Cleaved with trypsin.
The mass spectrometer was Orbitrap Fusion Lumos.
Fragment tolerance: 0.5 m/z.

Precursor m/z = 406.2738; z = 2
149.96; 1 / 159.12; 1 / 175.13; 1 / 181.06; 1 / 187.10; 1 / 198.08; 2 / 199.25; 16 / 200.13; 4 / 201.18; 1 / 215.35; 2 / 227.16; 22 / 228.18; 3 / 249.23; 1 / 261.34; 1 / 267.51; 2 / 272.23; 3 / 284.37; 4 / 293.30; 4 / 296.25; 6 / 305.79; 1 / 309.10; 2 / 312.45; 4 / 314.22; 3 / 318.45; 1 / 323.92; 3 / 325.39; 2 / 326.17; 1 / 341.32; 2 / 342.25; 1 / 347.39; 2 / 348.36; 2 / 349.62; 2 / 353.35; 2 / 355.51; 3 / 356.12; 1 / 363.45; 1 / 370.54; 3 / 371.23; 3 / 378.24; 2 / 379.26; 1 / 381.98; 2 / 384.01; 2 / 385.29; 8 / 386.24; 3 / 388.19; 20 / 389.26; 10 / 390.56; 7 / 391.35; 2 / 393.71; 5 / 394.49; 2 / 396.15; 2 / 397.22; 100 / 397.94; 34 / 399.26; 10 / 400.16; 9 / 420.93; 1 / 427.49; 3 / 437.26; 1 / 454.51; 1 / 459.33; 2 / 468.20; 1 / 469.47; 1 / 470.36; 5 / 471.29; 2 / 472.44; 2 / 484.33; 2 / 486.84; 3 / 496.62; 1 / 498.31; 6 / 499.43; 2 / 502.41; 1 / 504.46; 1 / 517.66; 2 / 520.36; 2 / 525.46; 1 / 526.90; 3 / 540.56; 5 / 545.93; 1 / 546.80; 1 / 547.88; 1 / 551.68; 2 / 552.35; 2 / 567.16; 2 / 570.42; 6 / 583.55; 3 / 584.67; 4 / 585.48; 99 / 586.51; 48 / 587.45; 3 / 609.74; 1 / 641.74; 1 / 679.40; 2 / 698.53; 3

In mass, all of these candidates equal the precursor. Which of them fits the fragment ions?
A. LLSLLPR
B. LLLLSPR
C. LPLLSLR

Answer: A

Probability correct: 0.95
Peaks accounted for:
- 272.23: y2
- 385.29: y3
- 498.31: y4
- 585.48: y5
- 698.53: y6
- 227.16: b2
- 314.22: b3
- 296.25: b3-H2O
- 199.25: a2
- 399.26: a4
- 397.22: p-H2O 2+
- 386.24: y3 iso1
- 499.43: y4 iso1
- 586.51: y5 iso1